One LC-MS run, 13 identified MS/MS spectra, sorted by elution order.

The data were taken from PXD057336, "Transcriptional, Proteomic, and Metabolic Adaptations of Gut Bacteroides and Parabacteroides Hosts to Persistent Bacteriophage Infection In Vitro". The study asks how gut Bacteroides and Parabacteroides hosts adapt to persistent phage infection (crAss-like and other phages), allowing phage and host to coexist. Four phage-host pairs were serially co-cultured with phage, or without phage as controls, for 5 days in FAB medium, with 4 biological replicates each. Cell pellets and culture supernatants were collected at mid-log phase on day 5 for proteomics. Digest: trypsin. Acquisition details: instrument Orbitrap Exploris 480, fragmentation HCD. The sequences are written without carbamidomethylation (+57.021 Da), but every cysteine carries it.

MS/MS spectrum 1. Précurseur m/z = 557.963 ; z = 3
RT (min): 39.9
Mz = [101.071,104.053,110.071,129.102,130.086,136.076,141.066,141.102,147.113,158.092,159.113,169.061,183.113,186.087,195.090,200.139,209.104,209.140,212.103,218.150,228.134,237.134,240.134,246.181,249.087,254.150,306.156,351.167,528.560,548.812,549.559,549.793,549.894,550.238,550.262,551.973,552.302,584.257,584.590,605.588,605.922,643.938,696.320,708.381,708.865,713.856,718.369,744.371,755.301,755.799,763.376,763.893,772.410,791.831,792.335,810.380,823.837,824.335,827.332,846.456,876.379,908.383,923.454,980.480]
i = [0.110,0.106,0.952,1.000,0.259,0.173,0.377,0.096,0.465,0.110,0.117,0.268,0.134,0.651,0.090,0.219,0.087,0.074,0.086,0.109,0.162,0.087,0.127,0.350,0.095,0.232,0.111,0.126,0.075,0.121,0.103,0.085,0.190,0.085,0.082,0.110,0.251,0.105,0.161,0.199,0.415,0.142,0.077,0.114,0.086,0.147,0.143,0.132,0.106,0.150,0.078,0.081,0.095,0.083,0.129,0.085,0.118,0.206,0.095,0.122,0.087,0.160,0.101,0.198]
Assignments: 101.071 (immonium Q) | 129.102 (y1-H2O) | 130.086 (y1-NH3) | 147.113 (y1) | 240.134 (b2-NH3) | 246.181 (y2) | 351.167 (y6-NH3^2) | 549.793 (y10-H2O^2) | 551.973 (parent-H2O^3) | 552.302 (parent-NH3^3) | 708.381 (y13^2) | 713.856 (b13^2) | 718.369 (y6) | 763.893 (y14-NH3^2) | 772.410 (y14^2) | 846.456 (y7)
Leading candidate: KQAEVAAQKELDDVK
ID confidence: 90%
Could also be: n/a
Mods: none; Formula: C71H122N20O26; Matched intensity: 31%; Source protein: ATP synthase subunit b (atpF, A0A139LI99)

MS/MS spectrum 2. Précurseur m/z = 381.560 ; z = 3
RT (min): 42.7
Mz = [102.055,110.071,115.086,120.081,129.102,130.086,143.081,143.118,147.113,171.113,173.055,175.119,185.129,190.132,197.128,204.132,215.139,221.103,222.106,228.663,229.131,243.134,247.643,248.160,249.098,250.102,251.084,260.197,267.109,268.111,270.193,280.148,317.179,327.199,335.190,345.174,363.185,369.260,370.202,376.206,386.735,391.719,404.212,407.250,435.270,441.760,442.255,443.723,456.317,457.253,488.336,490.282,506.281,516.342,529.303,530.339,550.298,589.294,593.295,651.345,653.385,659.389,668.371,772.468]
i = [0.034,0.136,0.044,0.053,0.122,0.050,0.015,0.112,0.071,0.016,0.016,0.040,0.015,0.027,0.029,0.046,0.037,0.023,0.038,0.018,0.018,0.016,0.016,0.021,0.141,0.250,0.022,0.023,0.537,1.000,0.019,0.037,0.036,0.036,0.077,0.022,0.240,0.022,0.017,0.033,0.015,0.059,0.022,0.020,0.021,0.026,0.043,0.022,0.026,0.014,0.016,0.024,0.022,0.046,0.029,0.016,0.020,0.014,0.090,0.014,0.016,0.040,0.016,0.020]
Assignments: 102.055 (immonium E) | 110.071 (immonium H) | 120.081 (immonium F) | 129.102 (y1-H2O) | 130.086 (y1-NH3) | 147.113 (y1) | 248.160 (y2) | 270.193 (b2) | 327.199 (b5^2) | 369.260 (b3) | 391.719 (b6^2) | 490.282 (y4) | 653.385 (b5)
Leading candidate: RIVFHEITK
ID confidence: 90%
Could also be: n/a
Mods: none; Formula: C53H87N15O13; Matched intensity: 16%
Likely also present: RLHSTDFIR/3 at m/z 382.21, with 175.119 (y1) | 407.250 (b3) | 435.270 (y3) | 550.298 (y4) | 651.345 (y5)

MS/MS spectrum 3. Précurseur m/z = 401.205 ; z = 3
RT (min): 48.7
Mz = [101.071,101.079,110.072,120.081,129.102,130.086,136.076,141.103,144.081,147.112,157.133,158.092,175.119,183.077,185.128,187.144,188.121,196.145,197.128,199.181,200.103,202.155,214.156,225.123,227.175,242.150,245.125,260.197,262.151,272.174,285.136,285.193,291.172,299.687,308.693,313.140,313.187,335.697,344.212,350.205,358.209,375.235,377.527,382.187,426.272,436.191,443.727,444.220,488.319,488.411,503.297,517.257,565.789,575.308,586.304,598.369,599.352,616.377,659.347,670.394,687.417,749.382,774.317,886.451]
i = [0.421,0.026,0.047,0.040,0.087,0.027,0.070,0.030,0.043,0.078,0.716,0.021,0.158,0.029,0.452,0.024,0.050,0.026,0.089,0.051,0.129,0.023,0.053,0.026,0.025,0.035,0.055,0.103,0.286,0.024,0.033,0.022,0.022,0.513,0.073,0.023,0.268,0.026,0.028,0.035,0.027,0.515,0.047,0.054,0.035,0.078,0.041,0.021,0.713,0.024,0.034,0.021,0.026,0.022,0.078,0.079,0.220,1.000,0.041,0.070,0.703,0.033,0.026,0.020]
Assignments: 110.072 (immonium H) | 120.081 (immonium F) | 129.102 (y1-H2O) | 130.086 (y1-NH3) | 136.076 (immonium Y) | 141.103 (a2) | 147.112 (y1) | 260.197 (y2) | 377.527 (y10^3) | 443.727 (y8^2) | 517.257 (y9^2) | 565.789 (y10^2) | 749.382 (y7) | 886.451 (y8)
Leading candidate: APFHYGPGDIK
ID confidence: 90%
Could also be: n/a
Mods: none; Formula: C57H80N14O15; Matched intensity: 8%
Likely also present: LAQILSR/2 at m/z 400.75, with 175.119 (y1) | 185.128 (b2) | 262.151 (y2) | 313.187 (b3) | 375.235 (y3) | 426.272 (b4) | 488.319 (y4) | 616.377 (y5) | 687.417 (y6)

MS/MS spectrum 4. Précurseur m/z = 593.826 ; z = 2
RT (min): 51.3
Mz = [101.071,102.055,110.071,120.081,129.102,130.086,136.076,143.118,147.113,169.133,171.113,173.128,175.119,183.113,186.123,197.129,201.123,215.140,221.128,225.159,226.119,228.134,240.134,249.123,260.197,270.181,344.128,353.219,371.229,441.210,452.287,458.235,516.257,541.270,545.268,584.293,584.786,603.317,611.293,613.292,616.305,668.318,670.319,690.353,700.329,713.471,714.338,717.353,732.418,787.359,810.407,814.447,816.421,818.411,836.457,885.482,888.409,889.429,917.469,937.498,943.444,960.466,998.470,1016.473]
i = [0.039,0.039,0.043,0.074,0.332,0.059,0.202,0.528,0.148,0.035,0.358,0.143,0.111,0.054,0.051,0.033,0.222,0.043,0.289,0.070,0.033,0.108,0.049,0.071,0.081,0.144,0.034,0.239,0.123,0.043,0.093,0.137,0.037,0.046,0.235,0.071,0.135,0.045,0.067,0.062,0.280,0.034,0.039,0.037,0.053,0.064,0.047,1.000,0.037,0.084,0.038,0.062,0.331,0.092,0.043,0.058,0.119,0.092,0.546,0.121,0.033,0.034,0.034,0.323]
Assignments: 102.055 (immonium E) | 143.118 (a2) | 171.113 (b2) | 173.128 (int(VT-CO)) | 175.119 (y1) | 183.113 (int(VT-H2O)) | 201.123 (int(VT)) | 270.181 (b3) | 353.219 (b4-H2O) | 371.229 (b4) | 441.210 (y4-NH3) | 452.287 (b5-H2O) | 458.235 (y4) | 545.268 (y5) | 616.305 (y6) | 700.329 (y7-NH3) | 717.353 (y7) | 816.421 (y8) | 917.469 (y9)
Leading candidate: GLVTVTASPGER
ID confidence: 99%
Could also be: n/a
Mods: none; Formula: C50H87N15O18; Matched intensity: 56%
Likely also present: AVGATSFDQYK/2 at m/z 593.79, with 147.113 (y1) | 228.134 (b3) | 787.359 (y6) | 888.409 (y7) | 1016.473 (y9)

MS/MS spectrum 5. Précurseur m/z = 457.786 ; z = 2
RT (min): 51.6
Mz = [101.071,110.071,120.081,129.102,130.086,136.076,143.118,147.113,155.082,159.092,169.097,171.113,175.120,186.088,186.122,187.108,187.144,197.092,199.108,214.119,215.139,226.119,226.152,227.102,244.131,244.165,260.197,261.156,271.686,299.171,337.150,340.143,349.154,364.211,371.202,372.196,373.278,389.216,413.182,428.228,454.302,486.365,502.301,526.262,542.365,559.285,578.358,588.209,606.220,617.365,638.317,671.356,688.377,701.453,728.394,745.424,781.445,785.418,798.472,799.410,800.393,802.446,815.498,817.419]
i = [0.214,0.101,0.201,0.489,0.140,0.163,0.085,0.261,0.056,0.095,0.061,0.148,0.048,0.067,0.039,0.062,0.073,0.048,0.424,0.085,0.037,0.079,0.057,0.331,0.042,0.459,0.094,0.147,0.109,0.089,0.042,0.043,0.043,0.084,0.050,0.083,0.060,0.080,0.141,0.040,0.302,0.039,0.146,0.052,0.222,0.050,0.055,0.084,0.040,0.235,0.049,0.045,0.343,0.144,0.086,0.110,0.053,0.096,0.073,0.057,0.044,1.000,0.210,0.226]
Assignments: 129.102 (y1-H2O) | 130.086 (y1-NH3) | 147.113 (y1) | 186.122 (a2) | 197.092 (b2-NH3) | 214.119 (b2) | 260.197 (y2) | 373.278 (y3) | 486.365 (y4) | 701.453 (y6) | 798.472 (y7-NH3) | 815.498 (y7)
Leading candidate: VNNTILLK
ID confidence: 90%
Could also be: n/a
Mods: none; Formula: C41H75N11O12; Matched intensity: 19%; Source protein: Uncharacterized protein (GKD58_09135, A0A6I2NAT1)
Likely also present: IGQYPLPK/2 at m/z 458.27, with 171.113 (b2) | 244.165 (y2) | 299.171 (b3) | 454.302 (y4) | 559.285 (b5) | 617.365 (y5) | 745.424 (y6) | 802.446 (y7)

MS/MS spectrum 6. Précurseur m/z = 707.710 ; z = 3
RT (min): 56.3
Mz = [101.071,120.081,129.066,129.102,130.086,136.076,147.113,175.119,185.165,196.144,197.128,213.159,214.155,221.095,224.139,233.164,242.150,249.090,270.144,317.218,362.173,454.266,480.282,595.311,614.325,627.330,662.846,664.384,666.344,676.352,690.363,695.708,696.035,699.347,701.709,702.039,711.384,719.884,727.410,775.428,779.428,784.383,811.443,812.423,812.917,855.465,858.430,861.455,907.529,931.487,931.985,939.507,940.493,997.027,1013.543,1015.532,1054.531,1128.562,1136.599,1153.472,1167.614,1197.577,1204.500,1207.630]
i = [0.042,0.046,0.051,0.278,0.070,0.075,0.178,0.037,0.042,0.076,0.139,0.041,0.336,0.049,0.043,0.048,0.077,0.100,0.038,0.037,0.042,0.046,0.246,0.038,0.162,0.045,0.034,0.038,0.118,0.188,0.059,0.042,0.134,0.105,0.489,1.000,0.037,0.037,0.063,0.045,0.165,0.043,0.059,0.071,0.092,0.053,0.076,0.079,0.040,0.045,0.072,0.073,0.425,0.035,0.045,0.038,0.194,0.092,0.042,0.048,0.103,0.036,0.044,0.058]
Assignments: 101.071 (a1) | 129.102 (y1-H2O) | 130.086 (y1-NH3) | 136.076 (immonium Y) | 147.113 (y1) | 214.155 (a2) | 224.139 (b2-H2O) | 242.150 (b2) | 317.218 (y3) | 454.266 (y8^2) | 480.282 (y4) | 595.311 (y5) | 627.330 (y18^3) | 662.846 (b13-H2O^2) | 666.344 (y6) | 701.709 (parent-H2O^3) | 702.039 (parent-NH3^3) | 711.384 (y13^2) | 719.884 (b14-NH3^2) | 775.428 (y14^2) | 779.428 (y7) | 784.383 (b8-NH3) | 812.423 (b16-H2O^2) | 812.917 (b16-NH3^2) | 861.455 (y16^2) | 907.529 (y8) | 931.487 (y18-H2O^2) | 931.985 (y18-NH3^2) | 940.493 (y18^2) | 997.027 (y19^2) | 1136.599 (y10) | 1197.577 (b12-NH3) | 1207.630 (y11)
Leading candidate: QIGTGDKTIANDKLADYGLK
ID confidence: 99%
Could also be: n/a
Mods: none; Formula: C92H153N25O32; Matched intensity: 66%
Likely also present: M(ox)TIDQFNFAGKK/2 at m/z 708.35, with 249.090 (b2) | 362.173 (b3) | 811.443 (y7) | 939.507 (y8) | 1054.531 (y9) | 1167.614 (y10)

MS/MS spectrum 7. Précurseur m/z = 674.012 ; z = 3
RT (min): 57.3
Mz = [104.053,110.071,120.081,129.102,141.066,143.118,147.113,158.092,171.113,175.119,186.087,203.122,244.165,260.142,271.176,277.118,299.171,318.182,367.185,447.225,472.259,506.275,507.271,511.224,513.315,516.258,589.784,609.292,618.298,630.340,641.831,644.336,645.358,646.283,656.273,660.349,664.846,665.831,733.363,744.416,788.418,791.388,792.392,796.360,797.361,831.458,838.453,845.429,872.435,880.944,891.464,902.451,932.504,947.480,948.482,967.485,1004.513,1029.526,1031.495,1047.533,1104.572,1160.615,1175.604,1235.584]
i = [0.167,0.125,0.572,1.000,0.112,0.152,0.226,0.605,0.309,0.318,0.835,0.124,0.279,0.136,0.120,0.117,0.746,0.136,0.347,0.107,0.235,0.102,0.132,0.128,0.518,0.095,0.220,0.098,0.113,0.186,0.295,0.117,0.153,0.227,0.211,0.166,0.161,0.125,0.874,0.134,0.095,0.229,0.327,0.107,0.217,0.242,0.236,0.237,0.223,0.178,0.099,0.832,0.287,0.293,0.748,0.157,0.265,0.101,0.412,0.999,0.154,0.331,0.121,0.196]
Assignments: 104.053 (immonium M) | 120.081 (immonium F) | 158.092 (y1-NH3) | 175.119 (y1) | 260.142 (b2) | 367.185 (y6^2) | 507.271 (y4) | 618.298 (y5-H2O) | 644.336 (b11^2) | 646.283 (b5) | 733.363 (y6) | 872.435 (y15-NH3^2) | 880.944 (y15^2) | 1004.513 (y9)
Leading candidate: MKQEEEKLTGLPENAFR
ID confidence: 90%
Could also be: n/a
Mods: none; Formula: C87H142N24O29S; Matched intensity: 24%
Likely also present: IGFEGGQM(ox)PIQR/2 at m/z 674.84, with 171.113 (b2) | 318.182 (b3) | 447.225 (b4) | 513.315 (y4) | 660.349 (y5) | 845.429 (y7) | 902.451 (y8) | 1031.495 (y9) | 1235.584 (y11)

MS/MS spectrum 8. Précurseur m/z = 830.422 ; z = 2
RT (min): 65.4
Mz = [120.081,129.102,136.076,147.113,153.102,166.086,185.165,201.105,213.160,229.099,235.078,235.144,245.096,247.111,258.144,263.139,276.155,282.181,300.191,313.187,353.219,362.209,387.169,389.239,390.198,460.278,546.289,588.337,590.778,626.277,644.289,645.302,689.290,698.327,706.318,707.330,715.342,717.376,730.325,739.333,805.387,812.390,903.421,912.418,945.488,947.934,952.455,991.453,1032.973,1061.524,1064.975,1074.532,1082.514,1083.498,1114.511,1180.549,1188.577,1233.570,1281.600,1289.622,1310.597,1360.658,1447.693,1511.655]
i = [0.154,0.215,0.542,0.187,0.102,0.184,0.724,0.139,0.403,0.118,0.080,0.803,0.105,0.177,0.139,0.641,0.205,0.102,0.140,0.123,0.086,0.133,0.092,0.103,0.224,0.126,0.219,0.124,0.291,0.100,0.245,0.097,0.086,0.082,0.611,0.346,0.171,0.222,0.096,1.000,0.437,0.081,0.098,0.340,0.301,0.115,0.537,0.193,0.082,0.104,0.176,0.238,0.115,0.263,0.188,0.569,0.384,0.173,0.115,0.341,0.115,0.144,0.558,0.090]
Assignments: 129.102 (y1-H2O) | 147.113 (y1) | 185.165 (a2) | 213.160 (b2) | 258.144 (y2-H2O) | 276.155 (y2) | 282.181 (b3-H2O) | 300.191 (b3) | 313.187 (int(QAI)) | 353.219 (b4-H2O) | 389.239 (y3) | 460.278 (y4) | 588.337 (y5) | 715.342 (y13-H2O^2) | 717.376 (y6) | 945.488 (y8) | 1074.532 (y9) | 1188.577 (y10) | 1289.622 (y11) | 1360.658 (y12) | 1447.693 (y13)
Leading candidate: LVSATNEDLEQAIEK
ID confidence: 99%
Could also be: n/a
Mods: none; Formula: C70H118N18O28; Matched intensity: 33%
Likely also present: YVVM(ox)SAPSKDDTPMFVCGVNEK/3 at m/z 830.72, with 263.139 (b2) | 362.209 (b3) | 390.198 (y3) | 546.289 (y5) | 706.318 (y6) | 805.387 (y7) | 952.455 (y8) | 1083.498 (y9) | 1180.549 (y10) | 1281.600 (y11) | 1310.597 (b12) | 1511.655 (y13)

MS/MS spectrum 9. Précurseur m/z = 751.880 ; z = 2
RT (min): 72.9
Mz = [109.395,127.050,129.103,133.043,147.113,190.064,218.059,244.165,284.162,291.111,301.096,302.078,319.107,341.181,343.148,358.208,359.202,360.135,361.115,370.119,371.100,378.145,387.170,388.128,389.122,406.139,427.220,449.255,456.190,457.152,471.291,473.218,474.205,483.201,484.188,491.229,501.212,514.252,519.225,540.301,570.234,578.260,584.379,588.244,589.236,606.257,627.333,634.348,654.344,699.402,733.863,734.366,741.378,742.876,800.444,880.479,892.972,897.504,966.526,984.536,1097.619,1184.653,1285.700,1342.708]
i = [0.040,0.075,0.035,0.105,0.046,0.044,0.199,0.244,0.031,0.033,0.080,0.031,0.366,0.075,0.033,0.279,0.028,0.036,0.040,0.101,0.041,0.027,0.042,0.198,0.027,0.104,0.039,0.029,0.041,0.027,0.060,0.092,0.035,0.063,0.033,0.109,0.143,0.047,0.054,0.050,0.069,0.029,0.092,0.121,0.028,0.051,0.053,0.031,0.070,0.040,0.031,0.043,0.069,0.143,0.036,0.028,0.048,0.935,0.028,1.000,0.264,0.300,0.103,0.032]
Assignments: 129.103 (y1-H2O) | 133.043 (a1) | 147.113 (y1) | 190.064 (a2) | 218.059 (b2) | 244.165 (y2) | 291.111 (a3) | 301.096 (b3-H2O) | 319.107 (b3) | 341.181 (y3-NH3) | 358.208 (y3) | 378.145 (a4) | 388.128 (b4-H2O) | 406.139 (b4) | 427.220 (int(PTDL)) | 449.255 (y8^2) | 471.291 (y4) | 491.229 (a5) | 501.212 (b5-H2O) | 519.225 (b5) | 540.301 (int(PTDLI)) | 578.260 (a6) | 584.379 (y5) | 588.244 (b6-H2O) | 606.257 (b6) | 634.348 (y12-H2O^2) | 654.344 (int(PTDLIN)) | 699.402 (y6) | 742.876 (parent-H2O^2) | 800.444 (y7) | 880.479 (y8-NH3) | 897.504 (y8) | 966.526 (y9-H2O) | 984.536 (y9) | 1097.619 (y10) | 1184.653 (y11) | 1285.700 (y12)
Leading candidate: CGTSLSPTDLINPK
ID confidence: 99%
Could also be: n/a
Mods: only the fixed ones; Formula: C63H107N17O23S; Matched intensity: 82%

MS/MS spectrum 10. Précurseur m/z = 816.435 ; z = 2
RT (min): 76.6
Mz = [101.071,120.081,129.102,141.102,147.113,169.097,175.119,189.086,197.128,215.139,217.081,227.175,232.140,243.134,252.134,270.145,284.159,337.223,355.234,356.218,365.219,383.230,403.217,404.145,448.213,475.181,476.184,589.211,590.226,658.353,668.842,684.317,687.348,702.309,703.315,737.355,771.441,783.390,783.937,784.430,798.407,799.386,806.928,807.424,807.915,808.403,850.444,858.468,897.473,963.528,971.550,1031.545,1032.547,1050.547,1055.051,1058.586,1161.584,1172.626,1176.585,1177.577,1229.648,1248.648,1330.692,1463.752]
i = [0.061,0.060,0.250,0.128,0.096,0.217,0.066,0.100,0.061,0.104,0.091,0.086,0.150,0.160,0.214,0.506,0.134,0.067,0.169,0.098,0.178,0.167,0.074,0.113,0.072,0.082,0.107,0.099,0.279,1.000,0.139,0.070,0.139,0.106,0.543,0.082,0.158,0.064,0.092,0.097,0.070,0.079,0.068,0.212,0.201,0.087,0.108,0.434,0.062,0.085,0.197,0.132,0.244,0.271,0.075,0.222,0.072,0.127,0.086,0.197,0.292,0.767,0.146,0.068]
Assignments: 175.119 (y1) | 189.086 (b2) | 232.140 (y2) | 284.159 (b3-H2O) | 403.217 (b4) | 448.213 (y4) | 658.353 (y6) | 771.441 (y7) | 807.424 (parent-H2O^2) | 807.915 (parent-NH3^2) | 858.468 (y8) | 971.550 (y9) | 1058.586 (y10) | 1172.626 (y11) | 1229.648 (y12) | 1330.692 (y13)
Leading candidate: STLTGNSLSIPITDGR
ID confidence: 99%
Could also be: n/a
Mods: none; Formula: C68H118N20O26; Matched intensity: 33%

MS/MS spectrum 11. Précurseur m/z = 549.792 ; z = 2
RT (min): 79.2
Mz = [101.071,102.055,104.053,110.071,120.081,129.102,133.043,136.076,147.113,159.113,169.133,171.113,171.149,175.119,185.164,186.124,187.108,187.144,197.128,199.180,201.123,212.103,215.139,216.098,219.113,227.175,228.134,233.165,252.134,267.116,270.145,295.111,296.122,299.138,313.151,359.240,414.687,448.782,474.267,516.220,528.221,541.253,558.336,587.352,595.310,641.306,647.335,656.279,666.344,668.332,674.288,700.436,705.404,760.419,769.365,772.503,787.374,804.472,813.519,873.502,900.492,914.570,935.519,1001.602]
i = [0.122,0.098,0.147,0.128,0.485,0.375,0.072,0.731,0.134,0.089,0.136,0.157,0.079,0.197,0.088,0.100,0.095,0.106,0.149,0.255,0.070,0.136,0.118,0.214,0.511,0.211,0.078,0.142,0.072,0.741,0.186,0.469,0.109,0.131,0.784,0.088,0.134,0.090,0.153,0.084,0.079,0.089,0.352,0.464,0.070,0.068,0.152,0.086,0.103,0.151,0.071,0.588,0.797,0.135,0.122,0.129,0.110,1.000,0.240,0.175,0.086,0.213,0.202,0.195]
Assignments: 104.053 (immonium M) | 120.081 (immonium F) | 136.076 (immonium Y) | 175.119 (y1) | 267.116 (a2) | 295.111 (b2) | 541.253 (b4) | 558.336 (y5) | 705.404 (y6) | 804.472 (y7) | 935.519 (y8)
Leading candidate: YMVFGNVLR
ID confidence: 99%
Could also be: n/a
Mods: none; Formula: C51H79N13O12S; Matched intensity: 37%

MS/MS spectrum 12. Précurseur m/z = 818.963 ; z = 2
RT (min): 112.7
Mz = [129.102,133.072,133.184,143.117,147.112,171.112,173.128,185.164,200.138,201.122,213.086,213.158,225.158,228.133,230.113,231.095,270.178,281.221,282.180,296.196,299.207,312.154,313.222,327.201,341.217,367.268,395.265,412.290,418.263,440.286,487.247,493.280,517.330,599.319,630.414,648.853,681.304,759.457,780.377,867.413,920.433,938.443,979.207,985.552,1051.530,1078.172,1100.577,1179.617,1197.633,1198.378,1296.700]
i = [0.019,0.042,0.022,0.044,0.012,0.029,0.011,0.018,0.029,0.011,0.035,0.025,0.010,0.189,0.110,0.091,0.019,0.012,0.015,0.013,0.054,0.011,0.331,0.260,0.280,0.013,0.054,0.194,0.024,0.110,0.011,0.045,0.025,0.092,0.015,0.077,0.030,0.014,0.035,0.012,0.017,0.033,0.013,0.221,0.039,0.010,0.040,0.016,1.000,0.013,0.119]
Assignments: 129.102 (y1-H2O) | 143.117 (a2) | 147.112 (y1) | 171.112 (b2) | 185.164 (int(IV-CO)) | 200.138 (a3) | 213.086 (int(PD)) | 213.158 (int(IV)) | 228.133 (b3) | 270.178 (int(GIV)) | 312.154 (int(VPD)) | 313.222 (y3-H2O) | 327.201 (int(GGIV)) | 341.217 (b4) | 412.290 (a5) | 418.263 (y4) | 440.286 (b5) | 493.280 (y9^2) | 517.330 (y5) | 599.319 (y11^2) | 630.414 (y6) | 648.853 (y12^2) | 681.304 (int(PDPEEI)) | 759.457 (y7) | 985.552 (y9) | 1100.577 (y10) | 1179.617 (y11-H2O) | 1197.633 (y11) | 1296.700 (y12)
Leading candidate: LGGIVPDPEEIVSALK
ID confidence: 99%
Could also be: n/a
Mods: none; Formula: C74H125N17O24; Matched intensity: 84%

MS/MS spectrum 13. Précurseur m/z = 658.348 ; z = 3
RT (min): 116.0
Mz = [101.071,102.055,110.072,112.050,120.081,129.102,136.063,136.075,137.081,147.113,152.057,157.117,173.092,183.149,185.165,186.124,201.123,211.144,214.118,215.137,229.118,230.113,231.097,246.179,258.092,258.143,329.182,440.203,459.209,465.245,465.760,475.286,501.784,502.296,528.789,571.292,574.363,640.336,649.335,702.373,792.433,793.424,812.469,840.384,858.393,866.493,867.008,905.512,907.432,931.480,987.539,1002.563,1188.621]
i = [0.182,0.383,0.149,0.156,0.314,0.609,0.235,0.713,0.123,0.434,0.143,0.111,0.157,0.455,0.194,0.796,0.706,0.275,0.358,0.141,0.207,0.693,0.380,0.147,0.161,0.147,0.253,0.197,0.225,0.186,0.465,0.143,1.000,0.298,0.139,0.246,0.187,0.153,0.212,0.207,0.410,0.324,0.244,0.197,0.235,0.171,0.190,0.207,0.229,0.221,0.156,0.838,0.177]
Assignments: 102.055 (immonium E) | 129.102 (y1-H2O) | 147.113 (y1) | 201.123 (a2) | 229.118 (b2) | 459.209 (b4) | 501.784 (y9^2) | 571.292 (int(PICSL)) | 792.433 (y7) | 840.384 (b9-H2O) | 858.393 (b9) | 905.512 (y8) | 1002.563 (y9)
Leading candidate: DLTEGDGLGLPICSLIATK
ID confidence: 90%
Could also be: n/a
Mods: only the fixed ones; Formula: C85H145N21O30S; Matched intensity: 36%